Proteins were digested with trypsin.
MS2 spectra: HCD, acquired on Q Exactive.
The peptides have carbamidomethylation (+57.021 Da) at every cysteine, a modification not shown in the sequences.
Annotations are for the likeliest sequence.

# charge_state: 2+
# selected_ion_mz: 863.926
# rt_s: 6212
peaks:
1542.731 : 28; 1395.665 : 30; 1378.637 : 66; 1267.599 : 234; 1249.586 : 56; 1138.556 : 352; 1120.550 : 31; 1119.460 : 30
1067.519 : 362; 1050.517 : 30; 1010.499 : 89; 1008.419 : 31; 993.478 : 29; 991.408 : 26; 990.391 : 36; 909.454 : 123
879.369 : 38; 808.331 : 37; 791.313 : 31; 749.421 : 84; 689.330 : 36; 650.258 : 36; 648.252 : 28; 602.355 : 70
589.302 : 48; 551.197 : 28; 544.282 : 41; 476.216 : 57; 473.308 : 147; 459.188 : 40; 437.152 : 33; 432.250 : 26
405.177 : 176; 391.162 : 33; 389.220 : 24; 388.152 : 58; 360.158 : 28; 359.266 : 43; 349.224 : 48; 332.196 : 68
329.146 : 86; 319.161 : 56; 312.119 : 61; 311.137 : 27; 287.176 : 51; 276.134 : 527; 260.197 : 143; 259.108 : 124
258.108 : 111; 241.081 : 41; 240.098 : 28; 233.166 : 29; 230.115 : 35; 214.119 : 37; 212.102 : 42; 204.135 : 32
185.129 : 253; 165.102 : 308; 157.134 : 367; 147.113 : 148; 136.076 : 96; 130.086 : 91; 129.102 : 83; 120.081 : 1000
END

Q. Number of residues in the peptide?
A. Peptide length = 15 residues.

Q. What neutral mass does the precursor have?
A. First m/z − 1.00728, then × 2: 1725.837 Da.

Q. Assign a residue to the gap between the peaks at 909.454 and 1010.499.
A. The step is 101.045; threonine (T) has residue mass 101.048 and matches it.

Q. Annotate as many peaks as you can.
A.
147.113: y1
260.197: y2
359.266: y3
473.308: y4
602.355: y5
749.421: y6
909.454: y7
1010.499: y8
1067.519: y9
1138.556: y10
1267.599: y11
1395.665: y12
1542.731: y13
185.129: b2
332.196: b3
589.302: b5
129.102: y1-H2O
130.086: y1-NH3
993.478: y8-NH3
1120.550: y10-H2O
1249.586: y11-H2O
1378.637: y12-NH3
689.330: y12-H2O++
157.134: a2
212.102: internal-AGT-H2O
214.119: internal-NV
230.115: internal-AGT
240.098: internal-QE-H2O
258.108: internal-QE
276.134: internal-FQ
311.137: internal-QEA-H2O
329.146: internal-QEA
389.220: internal-IFQ
391.162: internal-FEN
405.177: internal-FQE
437.152: internal-CFE
476.216: internal-FQEA
551.197: internal-CFEN
120.081: immonium F

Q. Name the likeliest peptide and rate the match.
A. AIFQEAGTCFENVIK (confidence 99%)

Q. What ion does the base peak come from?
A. m/z 120.081 is assigned as immonium F, that is, the immonium ion of phenylalanine.

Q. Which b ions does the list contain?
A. b2, b3 and b5.